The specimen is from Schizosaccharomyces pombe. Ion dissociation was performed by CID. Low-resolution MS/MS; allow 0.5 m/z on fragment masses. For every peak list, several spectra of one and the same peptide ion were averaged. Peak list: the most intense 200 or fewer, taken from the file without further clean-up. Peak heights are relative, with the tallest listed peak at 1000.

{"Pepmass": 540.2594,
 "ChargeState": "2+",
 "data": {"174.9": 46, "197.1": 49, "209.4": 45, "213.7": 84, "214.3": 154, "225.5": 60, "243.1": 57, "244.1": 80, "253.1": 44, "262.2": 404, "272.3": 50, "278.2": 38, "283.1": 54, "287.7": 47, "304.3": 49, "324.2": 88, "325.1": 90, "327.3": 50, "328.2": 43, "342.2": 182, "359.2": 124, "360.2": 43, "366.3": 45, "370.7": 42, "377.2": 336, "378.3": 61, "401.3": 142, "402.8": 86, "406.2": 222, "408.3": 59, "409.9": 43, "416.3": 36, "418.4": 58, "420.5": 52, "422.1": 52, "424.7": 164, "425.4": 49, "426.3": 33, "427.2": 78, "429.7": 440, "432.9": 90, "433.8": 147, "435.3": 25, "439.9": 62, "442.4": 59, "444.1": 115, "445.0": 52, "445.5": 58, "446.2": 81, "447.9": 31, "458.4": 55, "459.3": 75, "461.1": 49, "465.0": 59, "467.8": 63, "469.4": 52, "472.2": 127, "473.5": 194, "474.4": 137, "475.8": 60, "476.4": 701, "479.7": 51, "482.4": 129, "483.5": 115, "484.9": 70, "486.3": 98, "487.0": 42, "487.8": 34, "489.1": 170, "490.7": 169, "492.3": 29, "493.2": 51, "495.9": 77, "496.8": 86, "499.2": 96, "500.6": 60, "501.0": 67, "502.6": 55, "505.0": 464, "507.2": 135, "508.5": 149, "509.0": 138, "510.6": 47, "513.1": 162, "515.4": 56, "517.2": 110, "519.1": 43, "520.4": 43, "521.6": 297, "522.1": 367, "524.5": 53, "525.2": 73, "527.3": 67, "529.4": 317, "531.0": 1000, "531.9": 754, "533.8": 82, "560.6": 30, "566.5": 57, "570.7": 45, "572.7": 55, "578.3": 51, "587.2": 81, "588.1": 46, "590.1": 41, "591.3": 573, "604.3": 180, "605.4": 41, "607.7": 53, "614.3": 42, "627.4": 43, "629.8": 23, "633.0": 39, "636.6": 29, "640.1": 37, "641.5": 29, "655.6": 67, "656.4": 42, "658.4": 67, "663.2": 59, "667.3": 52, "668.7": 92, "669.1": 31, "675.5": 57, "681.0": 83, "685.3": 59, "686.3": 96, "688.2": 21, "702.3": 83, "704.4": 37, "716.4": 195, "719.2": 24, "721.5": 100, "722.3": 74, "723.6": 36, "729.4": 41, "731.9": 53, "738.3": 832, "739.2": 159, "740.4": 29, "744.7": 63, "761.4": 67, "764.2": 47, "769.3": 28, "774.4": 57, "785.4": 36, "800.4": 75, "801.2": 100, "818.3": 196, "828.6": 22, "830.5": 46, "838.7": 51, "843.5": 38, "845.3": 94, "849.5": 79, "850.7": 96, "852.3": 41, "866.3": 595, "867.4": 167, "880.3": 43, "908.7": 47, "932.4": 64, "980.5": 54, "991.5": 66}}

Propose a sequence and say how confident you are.
VNQFDVDSR, 0.99

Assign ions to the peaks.
197.1 [b(2)-NH3]; 262.2 [y(2)]; 324.2 [b(3)-H2O]; 325.1 [b(3)-NH3]; 342.2 [b(3)]; 359.2 [y(3)-H2O]; 377.2 [y(3)]; 378.3 [y(3) M+1]; 433.8 [y(7) 2+]; 472.2 [b(4)-NH3]; 476.4 [y(4)]; 490.7 [y(8) 2+]; 531.0 [prec-H2O 2+]; 587.2 [b(5)-NH3]; 591.3 [y(5)]; 604.3 [b(5)]; 605.4 [b(5) M+1]; 686.3 [b(6)-NH3]; 738.3 [y(6)]; 739.2 [y(6) M+1]; 800.4 [b(7)-H2O]; 818.3 [b(7)]; 866.3 [y(7)]; 867.4 [y(7) M+1]; 980.5 [y(8)]

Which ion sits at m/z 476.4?
That's y(4) at m/z 476.4, in other words the last 4 residues (VDSR), charge 1+.